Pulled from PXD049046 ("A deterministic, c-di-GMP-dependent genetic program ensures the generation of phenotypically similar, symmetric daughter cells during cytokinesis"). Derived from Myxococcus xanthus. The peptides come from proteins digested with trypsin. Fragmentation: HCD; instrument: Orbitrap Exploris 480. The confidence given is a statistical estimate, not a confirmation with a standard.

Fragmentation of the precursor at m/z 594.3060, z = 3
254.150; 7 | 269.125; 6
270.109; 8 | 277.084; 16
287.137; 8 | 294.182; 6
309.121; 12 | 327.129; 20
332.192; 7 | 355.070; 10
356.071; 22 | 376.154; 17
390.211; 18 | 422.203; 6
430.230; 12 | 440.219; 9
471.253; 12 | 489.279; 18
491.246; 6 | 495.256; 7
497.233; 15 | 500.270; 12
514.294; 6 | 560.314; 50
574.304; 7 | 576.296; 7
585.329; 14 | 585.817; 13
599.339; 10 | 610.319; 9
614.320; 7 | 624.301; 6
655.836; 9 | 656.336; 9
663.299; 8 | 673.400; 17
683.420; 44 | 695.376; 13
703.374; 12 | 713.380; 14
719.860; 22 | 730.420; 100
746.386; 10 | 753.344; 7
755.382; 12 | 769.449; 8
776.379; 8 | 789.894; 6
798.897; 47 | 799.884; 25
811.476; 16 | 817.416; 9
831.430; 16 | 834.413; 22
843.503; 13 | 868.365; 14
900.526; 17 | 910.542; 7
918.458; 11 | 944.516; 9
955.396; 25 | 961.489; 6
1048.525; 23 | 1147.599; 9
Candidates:
#1 LASAGAYVSGKLGDDGATK [0.99]
Modified residues: none | Monoisotopic mass: 1779.9003 Da | Error: -2.3 ppm | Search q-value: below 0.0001 | Order taken from the database: G5-A6, G10-K11, G13-D14, D15-K19
Labelled peaks:
254.150; 7 [b3-H2O] | 269.125; 6 [unknown]
270.109; 8 [unknown] | 277.084; 16 [unknown]
287.137; 8 [internal ASAG] | 294.182; 6 [unknown]
309.121; 12 [unknown] | 327.129; 20 [unknown]
332.192; 7 [unknown] | 355.070; 10 [unknown]
356.071; 22 [unknown] | 376.154; 17 [unknown]
390.211; 18 [unknown] | 422.203; 6 [unknown]
430.230; 12 [unknown] | 440.219; 9 [unknown]
471.253; 12 [b6] | 489.279; 18 [unknown]
491.246; 6 [y5] | 495.256; 7 [unknown]
497.233; 15 [unknown] | 500.270; 12 [unknown]
514.294; 6 [unknown] | 560.314; 50 [unknown]
574.304; 7 [y12^2+] | 576.296; 7 [unknown]
585.329; 14 [unknown] | 585.817; 13 [unknown]
599.339; 10 [unknown] | 610.319; 9 [unknown]
614.320; 7 [unknown] | 624.301; 6 [unknown]
655.836; 9 [y13^2+] | 656.336; 9 [y13^2+ isotope]
663.299; 8 [y7] | 673.400; 17 [unknown]
683.420; 44 [unknown] | 695.376; 13 [unknown]
703.374; 12 [unknown] | 713.380; 14 [unknown]
719.860; 22 [y15^2+] | 730.420; 100 [unknown]
746.386; 10 [y16-H2O^2+] | 753.344; 7 [unknown]
755.382; 12 [y16^2+] | 769.449; 8 [unknown]
776.379; 8 [y8] | 789.894; 6 [y17-H2O^2+]
798.897; 47 [y17^2+] | 799.884; 25 [unknown]
811.476; 16 [unknown] | 817.416; 9 [unknown]
831.430; 16 [unknown] | 834.413; 22 [y18^2+]
843.503; 13 [unknown] | 868.365; 14 [unknown]
900.526; 17 [unknown] | 910.542; 7 [unknown]
918.458; 11 [unknown] | 944.516; 9 [unknown]
955.396; 25 [unknown] | 961.489; 6 [y10]
1048.525; 23 [y11] | 1147.599; 9 [y12]
Probable second peptide in the scan: ELKDAGVLSDEEYNAK (3+), giving y3 = 332.19; y4 = 495.26; y5 = 624.30; b7 = 713.38; y6 = 753.34; y7 = 868.37; y8 = 955.40